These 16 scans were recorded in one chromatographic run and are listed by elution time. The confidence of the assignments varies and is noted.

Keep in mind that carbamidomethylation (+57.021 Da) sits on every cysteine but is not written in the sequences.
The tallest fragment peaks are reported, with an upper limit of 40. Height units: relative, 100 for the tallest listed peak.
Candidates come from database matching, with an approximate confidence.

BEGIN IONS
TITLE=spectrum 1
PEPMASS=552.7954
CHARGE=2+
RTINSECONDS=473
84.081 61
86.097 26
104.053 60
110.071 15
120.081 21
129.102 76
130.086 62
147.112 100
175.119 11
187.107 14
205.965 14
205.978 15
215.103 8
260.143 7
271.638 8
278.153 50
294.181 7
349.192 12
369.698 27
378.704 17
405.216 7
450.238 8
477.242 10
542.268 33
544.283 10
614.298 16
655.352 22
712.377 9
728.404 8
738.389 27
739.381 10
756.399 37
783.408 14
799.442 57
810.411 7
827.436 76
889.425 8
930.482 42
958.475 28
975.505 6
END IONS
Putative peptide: RQ(+0.98)QQLTAMK [tentative, 40%]; or RQQQ(+0.98)LTAMK [speculative, 30%]; or RQQ(+0.98)QLTAMK [speculative, 25%]
The doubt is over which residue is modified.
Peak annotations under the best match:
* 84.081 = imm K-NH3
* 86.097 = imm L/I
* 104.053 = imm M
* 129.102 = y1-H2O
* 130.086 = y1-NH3
* 147.112 = y1
* 260.143 = y2-H2O
* 271.638 = b4^2+
* 278.153 = y2
* 349.192 = y3
* 369.698 = b6-H2O^2+
* 378.704 = b6^2+
* 405.216 = b7-H2O^2+
* 450.238 = y4
* 542.268 = b4
* 544.283 = prec-NH3^2+
* 655.352 = b5
* 728.404 = a6
* 738.389 = b6-H2O
* 756.399 = b6
* 799.442 = a7
* 810.411 = b7-NH3
* 827.436 = b7
* 930.482 = a8
* 958.475 = b8

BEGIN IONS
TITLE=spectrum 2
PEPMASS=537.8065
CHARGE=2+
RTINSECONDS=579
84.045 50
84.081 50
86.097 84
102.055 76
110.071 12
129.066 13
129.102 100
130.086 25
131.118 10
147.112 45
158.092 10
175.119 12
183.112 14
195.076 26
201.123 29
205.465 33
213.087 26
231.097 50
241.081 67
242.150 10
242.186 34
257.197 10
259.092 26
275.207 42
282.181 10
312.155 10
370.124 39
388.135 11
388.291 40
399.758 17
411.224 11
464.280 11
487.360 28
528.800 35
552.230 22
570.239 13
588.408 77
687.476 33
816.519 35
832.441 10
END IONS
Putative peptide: (+42.01)-SEEVTVIKK [good, 85%]
Peak annotations:
* 84.045 = imm E-H2O
* 84.081 = imm K-NH3
* 86.097 = imm L/I
* 102.055 = a1
* 129.102 = y1-H2O
* 130.086 = y1-NH3
* 147.112 = y1
* 183.112 = internal VT-H2O
* 201.123 = internal VT
* 231.097 = a2
* 241.081 = b2-H2O
* 242.186 = internal IK
* 257.197 = y2-H2O
* 259.092 = b2
* 275.207 = y2
* 370.124 = b3-H2O
* 388.135 = b3
* 388.291 = y3
* 399.758 = y7-H2O^2+
* 464.280 = y8-H2O^2+
* 487.360 = y4
* 528.800 = prec-H2O^2+
* 570.239 = b5-H2O
* 588.408 = y5
* 687.476 = y6
* 816.519 = y7

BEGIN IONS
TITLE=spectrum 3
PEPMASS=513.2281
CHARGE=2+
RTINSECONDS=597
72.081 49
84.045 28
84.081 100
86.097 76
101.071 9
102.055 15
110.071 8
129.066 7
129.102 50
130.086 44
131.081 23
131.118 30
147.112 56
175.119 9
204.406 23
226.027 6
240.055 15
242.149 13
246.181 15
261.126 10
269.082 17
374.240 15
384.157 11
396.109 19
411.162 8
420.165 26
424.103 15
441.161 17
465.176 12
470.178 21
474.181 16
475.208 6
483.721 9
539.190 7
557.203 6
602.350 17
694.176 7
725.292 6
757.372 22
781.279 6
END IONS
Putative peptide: LQEVEGAVK, carrying an iron(III) ion in place of three protons (+52.911 Da) at an undetermined site [good, 90%]
Peak annotations:
* 72.081 = imm V
* 84.045 = imm E-H2O
* 84.081 = imm K-NH3
* 86.097 = imm L/I
* 101.071 = imm Q
* 102.055 = imm E
* 129.102 = y1-H2O
* 130.086 = y1-NH3
* 147.112 = y1
* 242.149 = b2
* 246.181 = y2
* 374.240 = y4
* 396.109 = a3
* 424.103 = b3
* 602.350 = y6

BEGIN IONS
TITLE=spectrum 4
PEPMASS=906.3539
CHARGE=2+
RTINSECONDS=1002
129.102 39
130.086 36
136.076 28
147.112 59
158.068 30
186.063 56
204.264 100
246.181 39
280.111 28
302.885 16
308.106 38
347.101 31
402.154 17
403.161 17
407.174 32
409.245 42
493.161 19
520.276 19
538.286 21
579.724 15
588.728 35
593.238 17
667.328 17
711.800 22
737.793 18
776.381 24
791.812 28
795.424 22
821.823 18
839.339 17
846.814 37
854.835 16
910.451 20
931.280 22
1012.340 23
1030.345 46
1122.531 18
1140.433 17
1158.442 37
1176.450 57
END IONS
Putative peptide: TECFVPDDKEEYVK and an iron(III) ion in place of three protons (+52.911 Da), position not fixed by the fragments [good, 90%]
Peak annotations:
* 129.102 = y1-H2O
* 130.086 = y1-NH3
* 136.076 = imm Y
* 147.112 = y1
* 246.181 = y2
* 407.174 = internal CFV
* 409.245 = y3
* 520.276 = y4-H2O
* 538.286 = y4
* 667.328 = y5
* 795.424 = y6
* 910.451 = y7

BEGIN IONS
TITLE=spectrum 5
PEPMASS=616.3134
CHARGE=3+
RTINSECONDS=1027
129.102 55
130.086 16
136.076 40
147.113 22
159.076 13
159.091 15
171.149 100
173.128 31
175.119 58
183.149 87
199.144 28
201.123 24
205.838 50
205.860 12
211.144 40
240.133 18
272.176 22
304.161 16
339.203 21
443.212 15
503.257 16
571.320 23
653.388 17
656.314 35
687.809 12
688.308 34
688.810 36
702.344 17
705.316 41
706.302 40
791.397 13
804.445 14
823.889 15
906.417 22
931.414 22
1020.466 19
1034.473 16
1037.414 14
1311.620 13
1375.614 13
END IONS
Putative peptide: KQISNLQQSISDAEQ(+0.98)R at M+1 [fair, 75%]; or KQISNLQ(+0.98)QSISDAEQ(+0.98)R [speculative, 10%]
The 1 Da shift has two readings: isotope or deamidation.
Peak annotations under the best match:
* 175.119 = y1
* 240.133 = b2-NH3
* 304.161 = y2
* 571.320 = b5
* 706.302 = y6
* 906.417 = y8
* 1034.473 = y9

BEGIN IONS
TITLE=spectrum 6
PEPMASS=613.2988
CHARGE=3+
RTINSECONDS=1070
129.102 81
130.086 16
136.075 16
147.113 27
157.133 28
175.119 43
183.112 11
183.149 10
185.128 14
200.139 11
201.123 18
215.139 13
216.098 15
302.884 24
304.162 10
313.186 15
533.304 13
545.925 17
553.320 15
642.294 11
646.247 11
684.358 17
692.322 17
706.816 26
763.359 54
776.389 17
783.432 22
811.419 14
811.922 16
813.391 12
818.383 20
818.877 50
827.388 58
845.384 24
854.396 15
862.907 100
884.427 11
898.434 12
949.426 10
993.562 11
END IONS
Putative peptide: IAQLEEQLDNETKER with a sodium ion in place of a proton (+21.982 Da) (unlocalised) [good, 90%]
Peak annotations:
* 157.133 = a2
* 175.119 = y1
* 185.128 = b2
* 304.162 = y2
* 313.186 = b3
* 533.304 = y4
* 642.294 = y10^2+
* 684.358 = b6
* 706.816 = y11^2+
* 763.359 = y12^2+
* 776.389 = y6
* 818.383 = y13-H2O^2+
* 818.877 = y13-NH3^2+
* 827.388 = y13^2+
* 854.396 = y14-NH3^2+
* 862.907 = y14^2+

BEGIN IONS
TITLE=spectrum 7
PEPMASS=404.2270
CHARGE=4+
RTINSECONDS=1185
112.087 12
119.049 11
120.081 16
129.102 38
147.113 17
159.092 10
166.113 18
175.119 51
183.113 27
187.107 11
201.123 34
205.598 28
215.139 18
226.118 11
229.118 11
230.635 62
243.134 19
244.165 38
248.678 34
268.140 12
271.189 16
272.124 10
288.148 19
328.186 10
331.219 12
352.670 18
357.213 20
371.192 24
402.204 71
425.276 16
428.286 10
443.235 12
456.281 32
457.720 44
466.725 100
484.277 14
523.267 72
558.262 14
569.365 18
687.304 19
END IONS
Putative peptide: LKDVLLQ(+0.98)VEDERR [firm, 98%]
Peak annotations:
* 112.087 = imm R-NH3
* 166.113 = y2^2+
* 175.119 = y1
* 201.123 = internal Q(+0.98)V-CO
* 215.139 = internal LQ(+0.98)-CO
* 229.118 = internal Q(+0.98)V
* 230.635 = y3^2+
* 243.134 = internal LQ(+0.98)
* 288.148 = y4^2+
* 328.186 = internal DVL
* 331.219 = y2
* 352.670 = y5^2+
* 357.213 = b3
* 402.204 = y6^2+
* 428.286 = a4
* 443.235 = y3-NH3
* 456.281 = b4
* 457.720 = y7-H2O^2+
* 466.725 = y7^2+
* 523.267 = y8^2+
* 558.262 = y4-NH3
* 569.365 = b5
* 687.304 = y5-NH3

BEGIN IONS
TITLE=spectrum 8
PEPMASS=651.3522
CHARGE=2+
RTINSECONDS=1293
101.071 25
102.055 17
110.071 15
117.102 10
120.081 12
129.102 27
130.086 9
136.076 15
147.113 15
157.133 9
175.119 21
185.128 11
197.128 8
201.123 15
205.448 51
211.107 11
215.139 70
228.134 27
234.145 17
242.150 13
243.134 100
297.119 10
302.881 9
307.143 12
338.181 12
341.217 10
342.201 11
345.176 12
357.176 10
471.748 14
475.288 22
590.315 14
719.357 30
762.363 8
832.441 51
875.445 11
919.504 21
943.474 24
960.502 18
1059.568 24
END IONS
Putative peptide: LEVQLQ(+0.98)DLQSK [firm, 99%]
Peak annotations:
* 101.071 = imm Q
* 102.055 = imm E
* 129.102 = y1-H2O
* 130.086 = y1-NH3
* 147.113 = y1
* 215.139 = a2
* 228.134 = internal VQ
* 234.145 = y2
* 242.150 = internal QL
* 243.134 = b2
* 341.217 = internal VQL
* 342.201 = b3
* 345.176 = y3-NH3
* 357.176 = internal EVQ
* 471.748 = y8-H2O^2+
* 475.288 = y4
* 590.315 = y5
* 719.357 = y6
* 832.441 = y7
* 943.474 = y8-NH3
* 960.502 = y8
* 1059.568 = y9

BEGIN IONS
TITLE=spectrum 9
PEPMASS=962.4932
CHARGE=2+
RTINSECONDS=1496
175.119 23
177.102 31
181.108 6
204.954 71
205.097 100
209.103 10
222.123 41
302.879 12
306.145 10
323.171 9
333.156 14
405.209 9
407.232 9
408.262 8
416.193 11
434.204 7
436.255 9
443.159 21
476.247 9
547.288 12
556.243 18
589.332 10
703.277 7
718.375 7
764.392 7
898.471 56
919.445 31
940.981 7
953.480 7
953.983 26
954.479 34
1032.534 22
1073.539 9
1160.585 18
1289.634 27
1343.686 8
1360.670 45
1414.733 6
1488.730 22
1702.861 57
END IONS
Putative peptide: unknown

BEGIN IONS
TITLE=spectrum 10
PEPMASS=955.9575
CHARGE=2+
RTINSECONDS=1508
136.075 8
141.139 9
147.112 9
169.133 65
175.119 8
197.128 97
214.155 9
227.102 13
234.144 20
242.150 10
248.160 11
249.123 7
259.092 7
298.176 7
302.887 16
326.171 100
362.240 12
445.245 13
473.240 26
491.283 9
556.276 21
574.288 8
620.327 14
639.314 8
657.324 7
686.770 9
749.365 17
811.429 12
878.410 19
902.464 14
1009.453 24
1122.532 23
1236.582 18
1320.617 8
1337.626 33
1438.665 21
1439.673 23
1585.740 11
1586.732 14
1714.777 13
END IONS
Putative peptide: (+26.02)-VAEFTTNLMEEEEKSK [good, 90%]
Peak annotations:
* 147.112 = y1
* 169.133 = a2
* 197.128 = b2
* 234.144 = y2
* 249.123 = internal FT
* 259.092 = internal EE
* 298.176 = a3
* 326.171 = b3
* 362.240 = y3
* 445.245 = a4
* 473.240 = b4
* 491.283 = y4
* 556.276 = b5-H2O
* 574.288 = b5
* 620.327 = y5
* 657.324 = b6-H2O
* 749.365 = y6
* 878.410 = y7
* 902.464 = b8
* 1009.453 = y8
* 1122.532 = y9
* 1236.582 = y10
* 1320.617 = y11-NH3
* 1337.626 = y11
* 1438.665 = y12
* 1439.673 = y12 M+1
* 1585.740 = y13
* 1586.732 = y13 M+1
* 1714.777 = y14

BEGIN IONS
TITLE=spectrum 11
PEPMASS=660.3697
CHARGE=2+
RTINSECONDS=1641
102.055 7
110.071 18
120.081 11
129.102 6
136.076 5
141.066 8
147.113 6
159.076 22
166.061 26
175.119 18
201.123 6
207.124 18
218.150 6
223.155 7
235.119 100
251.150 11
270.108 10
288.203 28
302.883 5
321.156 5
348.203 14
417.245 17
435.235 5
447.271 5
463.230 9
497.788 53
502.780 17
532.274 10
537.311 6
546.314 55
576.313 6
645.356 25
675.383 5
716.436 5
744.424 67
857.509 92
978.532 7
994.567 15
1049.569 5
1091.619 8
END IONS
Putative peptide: LDPHLVLDQ(+0.98)LR [firm, 99%]
Peak annotations:
* 110.071 = imm H
* 175.119 = y1
* 201.123 = a2
* 207.124 = internal PH-CO
* 223.155 = internal HL-CO
* 235.119 = internal PH
* 251.150 = internal HL
* 288.203 = y2
* 348.203 = internal PHL
* 417.245 = y3
* 435.235 = a4
* 447.271 = internal PHLV
* 463.230 = b4
* 497.788 = y8^2+
* 532.274 = y4
* 537.311 = y9-H2O^2+
* 546.314 = y9^2+
* 576.313 = b5
* 645.356 = y5
* 675.383 = b6
* 744.424 = y6
* 857.509 = y7
* 994.567 = y8
* 1091.619 = y9

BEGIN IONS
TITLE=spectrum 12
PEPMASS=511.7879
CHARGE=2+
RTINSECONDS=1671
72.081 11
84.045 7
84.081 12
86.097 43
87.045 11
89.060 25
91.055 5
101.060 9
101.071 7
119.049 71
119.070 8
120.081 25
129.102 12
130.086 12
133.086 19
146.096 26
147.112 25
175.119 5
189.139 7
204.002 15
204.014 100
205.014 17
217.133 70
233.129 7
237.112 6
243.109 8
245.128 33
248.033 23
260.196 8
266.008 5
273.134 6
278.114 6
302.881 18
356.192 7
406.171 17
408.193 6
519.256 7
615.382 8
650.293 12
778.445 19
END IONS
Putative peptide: (+26.02)-FAYNQLIK [good, 85%]
Peak annotations:
* 84.045 = imm Q-NH3
* 84.081 = imm K-NH3
* 86.097 = imm L/I
* 101.071 = imm Q
* 120.081 = imm F
* 129.102 = y1-H2O
* 130.086 = y1-NH3
* 146.096 = a1
* 147.112 = y1
* 217.133 = a2
* 245.128 = b2
* 260.196 = y2
* 356.192 = internal NQL
* 406.171 = internal YNQ
* 408.193 = b3
* 519.256 = internal YNQL
* 615.382 = y5
* 650.293 = b5
* 778.445 = y6

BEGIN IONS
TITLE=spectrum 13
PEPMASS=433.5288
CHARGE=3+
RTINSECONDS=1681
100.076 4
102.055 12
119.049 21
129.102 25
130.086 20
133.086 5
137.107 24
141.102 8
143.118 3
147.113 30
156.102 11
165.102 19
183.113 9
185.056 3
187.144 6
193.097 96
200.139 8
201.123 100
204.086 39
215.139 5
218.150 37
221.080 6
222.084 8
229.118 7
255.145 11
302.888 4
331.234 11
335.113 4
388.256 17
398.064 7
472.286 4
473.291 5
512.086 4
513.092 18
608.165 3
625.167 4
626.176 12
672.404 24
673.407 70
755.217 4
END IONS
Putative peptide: DIDDLELTLAK, carrying an iron(III) ion in place of three protons (+52.911 Da) at an undetermined site [good, 90%]
Peak annotations:
* 102.055 = imm E
* 129.102 = y1-H2O
* 130.086 = y1-NH3
* 147.113 = y1
* 200.139 = y2-H2O
* 201.123 = a2
* 218.150 = y2
* 229.118 = b2
* 331.234 = y3
* 512.086 = b4
* 625.167 = b5

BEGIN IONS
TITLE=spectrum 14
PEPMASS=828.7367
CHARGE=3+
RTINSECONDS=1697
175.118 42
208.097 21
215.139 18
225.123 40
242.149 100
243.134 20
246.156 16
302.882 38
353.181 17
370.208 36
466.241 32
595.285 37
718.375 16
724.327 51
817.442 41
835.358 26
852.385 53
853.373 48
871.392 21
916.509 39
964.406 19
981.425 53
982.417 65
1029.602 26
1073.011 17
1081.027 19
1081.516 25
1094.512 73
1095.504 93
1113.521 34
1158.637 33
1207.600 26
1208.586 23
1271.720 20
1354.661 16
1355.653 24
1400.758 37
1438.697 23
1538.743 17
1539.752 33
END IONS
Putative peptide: LQQLFNHTM(+15.99)FILEQEEYQR at M+1 [tentative, 55%]; or LQQLFN(+0.98)HTM(+15.99)FILEQEEYQR [speculative, 25%]; or LQQLFNHTM(+15.99)FILEQ(+0.98)EEYQR [speculative, 10%]
Peak annotations under the best match:
* 175.118 = y1
* 215.139 = internal LE-CO
* 225.123 = b2-NH3
* 242.149 = b2
* 243.134 = internal LE
* 353.181 = b3-NH3
* 370.208 = b3
* 466.241 = y3
* 595.285 = y4
* 724.327 = y5
* 835.358 = y6-NH3
* 852.385 = y6
* 964.406 = y7-NH3
* 981.425 = y7
* 1094.512 = y8
* 1207.600 = y9
* 1354.661 = y10
* 1355.653 = y10 M+1
* 1538.743 = y12-CH4SO
* 1539.752 = y12-CH4SO M+1

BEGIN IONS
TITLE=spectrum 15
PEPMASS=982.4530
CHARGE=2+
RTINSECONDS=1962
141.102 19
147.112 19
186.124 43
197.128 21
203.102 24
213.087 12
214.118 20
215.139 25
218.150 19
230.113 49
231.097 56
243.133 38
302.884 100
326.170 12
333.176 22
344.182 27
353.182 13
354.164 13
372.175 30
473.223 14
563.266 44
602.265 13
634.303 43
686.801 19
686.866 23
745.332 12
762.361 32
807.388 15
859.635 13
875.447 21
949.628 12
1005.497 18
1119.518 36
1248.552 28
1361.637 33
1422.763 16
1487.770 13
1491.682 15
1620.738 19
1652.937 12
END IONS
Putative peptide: TQ(+0.98)LEELEDELQATEDAK at M+1 [good, 90%]
Peak annotations:
* 147.112 = y1
* 203.102 = a2
* 213.087 = b2-H2O
* 215.139 = internal Q(+0.98)L-CO
* 218.150 = y2
* 231.097 = b2
* 243.133 = internal Q(+0.98)L
* 326.170 = b3-H2O
* 333.176 = y3
* 344.182 = b3
* 354.164 = internal Q(+0.98)LE-H2O
* 372.175 = internal Q(+0.98)LE
* 473.223 = b4
* 563.266 = y5
* 602.265 = b5
* 634.303 = y6
* 745.332 = y7-NH3
* 762.361 = y7
* 875.447 = y8
* 1119.518 = y10
* 1248.552 = y11
* 1361.637 = y12

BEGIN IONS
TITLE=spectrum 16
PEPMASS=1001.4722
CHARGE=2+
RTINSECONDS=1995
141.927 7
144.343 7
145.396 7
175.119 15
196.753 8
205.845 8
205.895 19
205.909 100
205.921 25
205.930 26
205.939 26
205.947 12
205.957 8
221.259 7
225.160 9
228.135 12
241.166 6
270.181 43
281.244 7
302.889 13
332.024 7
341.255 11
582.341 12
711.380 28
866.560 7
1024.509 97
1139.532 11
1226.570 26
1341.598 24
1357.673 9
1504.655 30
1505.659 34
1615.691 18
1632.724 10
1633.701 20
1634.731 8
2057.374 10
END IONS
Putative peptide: VGLVQ(+0.98)YN(+0.98)SDPTDEFFLR [fair, 80%]; or VGLVQYN(+0.98)SDPTDEFFLR at M+1 [speculative, 15%]
The 1 Da shift has two readings: isotope or deamidation.
Peak annotations under the best match:
* 175.119 = y1
* 270.181 = b3
* 582.341 = y4
* 711.380 = y5
* 1024.509 = y8
* 1139.532 = y9
* 1226.570 = y10
* 1341.598 = y11
* 1504.655 = y12
* 1505.659 = y12 M+1
* 1615.691 = y13-H2O
* 1633.701 = y13

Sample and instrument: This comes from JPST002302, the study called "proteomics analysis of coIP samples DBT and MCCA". The sample analysed here came from Mus musculus. The protease here was trypsin. These are HCD spectra acquired on Q Exactive.